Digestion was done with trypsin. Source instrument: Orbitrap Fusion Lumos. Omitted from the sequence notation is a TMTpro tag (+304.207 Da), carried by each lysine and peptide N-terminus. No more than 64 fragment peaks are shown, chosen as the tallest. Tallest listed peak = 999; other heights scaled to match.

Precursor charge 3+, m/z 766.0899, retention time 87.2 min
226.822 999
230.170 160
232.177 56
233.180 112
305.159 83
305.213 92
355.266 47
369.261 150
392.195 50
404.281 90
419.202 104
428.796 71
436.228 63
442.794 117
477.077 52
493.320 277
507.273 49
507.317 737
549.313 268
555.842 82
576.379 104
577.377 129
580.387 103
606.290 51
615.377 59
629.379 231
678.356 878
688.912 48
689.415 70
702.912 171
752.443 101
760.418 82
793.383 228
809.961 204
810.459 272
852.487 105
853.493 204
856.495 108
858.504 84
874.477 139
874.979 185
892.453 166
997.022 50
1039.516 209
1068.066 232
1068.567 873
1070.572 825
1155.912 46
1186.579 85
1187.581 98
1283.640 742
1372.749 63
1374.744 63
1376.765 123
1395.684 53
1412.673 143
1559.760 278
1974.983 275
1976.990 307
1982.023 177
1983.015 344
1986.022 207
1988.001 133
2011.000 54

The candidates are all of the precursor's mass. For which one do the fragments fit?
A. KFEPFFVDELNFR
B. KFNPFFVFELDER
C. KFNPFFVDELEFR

Answer: A
Matched b and y ion counts: 19 for A, 4 for B and 4 for C.

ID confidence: 0.99
Peak annotations: y3+ = 436.228, y4+ = 549.313, y5+ = 678.356, y6+ = 793.383, y7+ = 892.453, y8+ = 1039.516, y9+ = 1186.579, y10+ = 1283.640, y11+ = 1412.673, y12+ = 1559.760, b1++ = 369.261, b2++ = 442.794, b3++ = 507.317, b4++ = 555.842, b5++ = 629.379, b6++ = 702.912, b7++ = 752.443, b8++ = 809.961, b9++ = 874.477, y2-NH3+ = 305.159, y3-NH3+ = 419.202, p-NH3+++ = 760.418, int PFF = 392.195, int PFFVD = 606.290, tag ion = 305.213, b8++ iso1 = 810.459, b9++ iso1 = 874.979, y9+ iso1 = 1187.581